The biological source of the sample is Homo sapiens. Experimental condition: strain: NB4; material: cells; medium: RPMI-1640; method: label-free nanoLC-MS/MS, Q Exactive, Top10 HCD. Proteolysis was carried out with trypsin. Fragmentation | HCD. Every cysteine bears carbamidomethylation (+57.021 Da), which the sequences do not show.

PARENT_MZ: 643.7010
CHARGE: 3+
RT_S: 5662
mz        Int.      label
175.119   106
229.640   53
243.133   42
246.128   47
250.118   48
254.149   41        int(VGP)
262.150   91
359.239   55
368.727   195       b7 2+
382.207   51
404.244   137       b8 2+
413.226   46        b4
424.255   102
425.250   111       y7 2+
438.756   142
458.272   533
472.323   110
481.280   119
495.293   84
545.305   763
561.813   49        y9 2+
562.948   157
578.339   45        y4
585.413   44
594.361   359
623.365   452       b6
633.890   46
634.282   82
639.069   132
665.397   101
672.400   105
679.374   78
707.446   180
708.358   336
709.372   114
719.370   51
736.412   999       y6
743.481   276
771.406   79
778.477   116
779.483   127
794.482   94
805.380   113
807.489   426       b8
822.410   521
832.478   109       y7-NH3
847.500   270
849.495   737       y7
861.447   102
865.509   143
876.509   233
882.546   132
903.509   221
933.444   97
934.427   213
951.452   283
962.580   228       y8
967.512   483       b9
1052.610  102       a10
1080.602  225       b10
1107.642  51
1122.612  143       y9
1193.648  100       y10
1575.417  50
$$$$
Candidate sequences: {"(+43.01)-GRVGPLLACIIGTQFRK": "99%"}
Elemental formula: C85H145N27O22S | Monoisotopic mass: 1928.0778 Da | Error: +1.7 ppm | Matched intensity: 39% | Bonds covered: 8 of 16 | Protein match: Myeloperoxidase (MPO, P05164) | Residues: 655-671 | Taxon: Homo sapiens | Stretches of unproven order: G1-G4, P5-L6, G12-T13, Q14-K17